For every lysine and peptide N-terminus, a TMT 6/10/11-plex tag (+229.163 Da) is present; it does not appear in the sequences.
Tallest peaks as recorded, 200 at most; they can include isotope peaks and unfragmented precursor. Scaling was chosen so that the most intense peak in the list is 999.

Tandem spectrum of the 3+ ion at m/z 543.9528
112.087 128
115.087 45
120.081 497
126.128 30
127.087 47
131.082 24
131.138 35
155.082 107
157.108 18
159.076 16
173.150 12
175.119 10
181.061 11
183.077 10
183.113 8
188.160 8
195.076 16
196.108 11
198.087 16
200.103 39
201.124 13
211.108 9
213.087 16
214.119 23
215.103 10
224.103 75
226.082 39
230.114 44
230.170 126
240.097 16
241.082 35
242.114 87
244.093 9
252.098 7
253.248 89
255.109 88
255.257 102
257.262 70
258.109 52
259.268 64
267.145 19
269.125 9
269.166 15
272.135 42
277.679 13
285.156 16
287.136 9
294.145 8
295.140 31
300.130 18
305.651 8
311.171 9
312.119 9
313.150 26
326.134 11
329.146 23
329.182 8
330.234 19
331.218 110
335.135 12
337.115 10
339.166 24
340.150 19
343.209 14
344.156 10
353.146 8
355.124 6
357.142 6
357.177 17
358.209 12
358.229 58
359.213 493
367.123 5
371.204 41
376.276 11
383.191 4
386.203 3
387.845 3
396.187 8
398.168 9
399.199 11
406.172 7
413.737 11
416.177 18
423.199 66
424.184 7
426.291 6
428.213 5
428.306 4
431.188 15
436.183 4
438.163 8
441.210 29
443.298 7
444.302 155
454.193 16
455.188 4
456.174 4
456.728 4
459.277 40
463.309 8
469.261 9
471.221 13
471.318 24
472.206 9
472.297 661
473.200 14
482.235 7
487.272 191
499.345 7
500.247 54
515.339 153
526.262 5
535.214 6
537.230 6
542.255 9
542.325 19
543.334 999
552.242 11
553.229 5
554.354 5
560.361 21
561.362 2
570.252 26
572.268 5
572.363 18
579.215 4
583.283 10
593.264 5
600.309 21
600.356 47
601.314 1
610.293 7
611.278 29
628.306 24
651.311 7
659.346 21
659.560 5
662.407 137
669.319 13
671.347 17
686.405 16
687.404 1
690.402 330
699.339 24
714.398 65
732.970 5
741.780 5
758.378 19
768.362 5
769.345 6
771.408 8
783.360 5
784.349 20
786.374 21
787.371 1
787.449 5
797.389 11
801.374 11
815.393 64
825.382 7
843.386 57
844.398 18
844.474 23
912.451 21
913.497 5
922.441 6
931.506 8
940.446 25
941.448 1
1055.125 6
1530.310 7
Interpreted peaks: 175.119 -> y1; 272.135 -> y2; 371.204 -> y3; 500.247 -> y4; 628.306 -> y5; 699.339 -> y6; 786.374 -> y7; 843.386 -> y8; 940.446 -> y9; 359.213 -> b1; 472.297 -> b2; 690.402 -> b4; 787.449 -> b5; 844.474 -> b6; 931.506 -> b7; 157.108 -> y1-H2O; 255.109 -> y2-NH3; 482.235 -> y4-H2O; 242.114 -> y4-NH3²⁺; 610.293 -> y5-H2O; 611.278 -> y5-NH3; 305.651 -> y5-H2O²⁺; 768.362 -> y7-H2O; 769.345 -> y7-NH3; 825.382 -> y8-H2O; 922.441 -> y9-H2O; 913.497 -> b7-H2O; 331.218 -> a1; 444.302 -> a2; 515.339 -> a3; 662.407 -> a4; 127.087 -> internal-PG-CO; 131.082 -> internal-SA-CO; 155.082 -> internal-PG; 159.076 -> internal-SA; 200.103 -> internal-AQ; 230.114 -> internal-QE-CO; 240.097 -> internal-QE-H2O; 258.109 -> internal-QE; 269.125 -> internal-SAQ-H2O; 287.136 -> internal-SAQ; 313.150 -> internal-PGSA; 326.134 -> internal-EVD(-18.01); 329.146 -> internal-AQE; 339.166 -> internal-QEV-H2O; 344.156 -> internal-GSAQ; 357.177 -> internal-QEV; 416.177 -> internal-SAQE; 428.213 -> internal-AQEV; 441.210 -> internal-PGSAQ; 454.193 -> internal-QEVD(-18.01); 570.252 -> internal-PGSAQE; 112.087 -> imm. R-NH3; 120.081 -> imm. F; 230.170 -> intact tag; 126.128 -> tag reporter; 131.138 -> tag reporter; 787.371 -> y7 isotope; 941.448 -> y9 isotope
Best candidate: ELAFPGSAQEVD(-18.01)R
Probability correct: 90%
Molecular formula: C69[13C]4H113N18[15N]O23; Calculated monoisotopic mass: 1628.8361 Da; Precursor error: +0.3 ppm; Intensity explained: 57%; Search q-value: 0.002; Precursor neutral mass: 1628.837 Da

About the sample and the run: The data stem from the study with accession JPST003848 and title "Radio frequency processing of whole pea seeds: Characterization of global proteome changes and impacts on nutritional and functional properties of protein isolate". Sampled organism(s): Lathyrus oleraceus subsp. oleraceus. Sample details: material: seed protein isolate. Digested with trypsin. Measured on Q Exactive.